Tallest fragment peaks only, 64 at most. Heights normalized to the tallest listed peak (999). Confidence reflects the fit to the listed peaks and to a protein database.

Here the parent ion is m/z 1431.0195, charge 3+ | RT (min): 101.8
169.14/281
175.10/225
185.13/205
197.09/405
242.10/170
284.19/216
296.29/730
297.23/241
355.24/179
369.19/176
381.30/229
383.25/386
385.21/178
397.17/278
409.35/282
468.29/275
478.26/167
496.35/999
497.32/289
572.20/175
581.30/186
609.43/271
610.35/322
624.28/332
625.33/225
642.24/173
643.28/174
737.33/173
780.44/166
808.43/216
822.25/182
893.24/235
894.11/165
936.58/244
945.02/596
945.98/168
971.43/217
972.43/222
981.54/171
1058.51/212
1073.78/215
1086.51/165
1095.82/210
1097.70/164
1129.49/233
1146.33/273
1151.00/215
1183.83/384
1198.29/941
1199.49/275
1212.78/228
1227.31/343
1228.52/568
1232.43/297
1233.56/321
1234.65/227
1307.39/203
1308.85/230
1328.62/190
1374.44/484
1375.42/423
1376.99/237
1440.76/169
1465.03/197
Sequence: ISPVVIPAQCLEEQECVPAIGELSPEGQ(deam)EWSPYSPGHASR
How sure: 0.65
Next best: ISPVVIPAQCLEEQECVPAIGELSPEGQEWSPYSPGHASR as its M+1 isotope [0.05]
The 1 Da shift has two readings: isotope or deamidation.
Observed mass: 4290.037 Da
What each peak is for the first candidate: y1 (175.10) | y6 (624.28) | y9 (971.43) | y10 (1058.51) | y20++ (1086.51) | y23++ (1227.31) | y34+++ (1228.52) | b4 (397.17) | b5 (496.35) | b6 (609.43) | b5-H2O (478.26) | b12-NH3 (1233.56) | a5 (468.29) | b5 isotope (497.32) | b12-NH3 isotope (1234.65)

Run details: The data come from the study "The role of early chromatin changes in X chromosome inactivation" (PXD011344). The sample analysed here came from Mus musculus. Sample details: strain: TX1072 female embryonic stem cell line or derived clone; material: embryonic stem cell nuclear extract; extract: anti-FLAG immunoprecipitation, on-bead digest. Digestion of the proteins employed trypsin. Precursors were fragmented using HCD; instrument: Orbitrap Fusion. Low-resolution MS/MS; allow 0.5 m/z on fragment masses.